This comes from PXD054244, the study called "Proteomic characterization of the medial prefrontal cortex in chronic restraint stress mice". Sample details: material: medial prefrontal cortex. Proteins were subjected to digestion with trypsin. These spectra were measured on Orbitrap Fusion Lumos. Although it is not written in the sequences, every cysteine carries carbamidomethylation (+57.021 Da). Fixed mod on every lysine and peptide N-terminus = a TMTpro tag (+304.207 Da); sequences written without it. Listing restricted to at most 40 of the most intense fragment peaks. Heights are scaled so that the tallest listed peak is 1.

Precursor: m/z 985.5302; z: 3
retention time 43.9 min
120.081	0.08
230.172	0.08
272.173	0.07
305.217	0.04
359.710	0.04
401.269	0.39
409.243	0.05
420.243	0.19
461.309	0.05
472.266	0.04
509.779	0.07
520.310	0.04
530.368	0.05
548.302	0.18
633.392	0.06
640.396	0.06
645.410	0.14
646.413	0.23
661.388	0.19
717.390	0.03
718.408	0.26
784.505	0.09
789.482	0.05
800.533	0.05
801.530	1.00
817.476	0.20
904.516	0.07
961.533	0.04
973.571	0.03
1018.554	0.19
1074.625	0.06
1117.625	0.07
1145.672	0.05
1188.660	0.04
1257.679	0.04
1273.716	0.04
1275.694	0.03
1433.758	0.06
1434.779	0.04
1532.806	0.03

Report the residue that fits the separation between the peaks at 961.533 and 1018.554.
That is a gap of 57.021, so it matches glycine (G) (residue mass 57.021).

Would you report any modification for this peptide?
No, there is none to report.

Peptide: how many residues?
Peptide length = 23 residues.

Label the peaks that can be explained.
272.173 [y2 +PR], 801.530 [y4 +PK], 401.269 [y4^2+], 973.571 [y6 +GD], 1074.625 [y7 +T], 1145.672 [y8 +A], 1273.716 [y9 +Q], 1433.758 [y10 +C], 420.243 [b1 +D], 548.302 [b2 +Q], 661.388 [b3 +I], 718.408 [b4 +G], 817.476 [b5 +V], 904.516 [b6 +S], 961.533 [b7 +G], 1018.554 [b8 +G], 1117.625 [b9 +V], 1188.660 [b10 +A], 1275.694 [b11 +S], 784.505 [y4-NH3], 1257.679 [b11-H2O], 520.310 [a2], 633.392 [a3], 789.482 [a5], 530.368 [int. PK], 120.081 [Imm-F], 305.217 [whole tag]

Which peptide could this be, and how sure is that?
- DQIGVSGGVASFVCQATGDPKPR: 99%

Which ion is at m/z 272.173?
m/z 272.173 is identified as y2, representing the last 2 residues (PR), charge 1+.

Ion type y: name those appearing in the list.
y2, y4, y6, y7, y8, y9 and y10.

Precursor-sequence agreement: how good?
The computed m/z is 985.5265; the error is therefore +3.7 ppm.

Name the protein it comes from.
Receptor-type tyrosine-protein phosphatase S (Ptprs, B0V2N1), residues 41 to 63.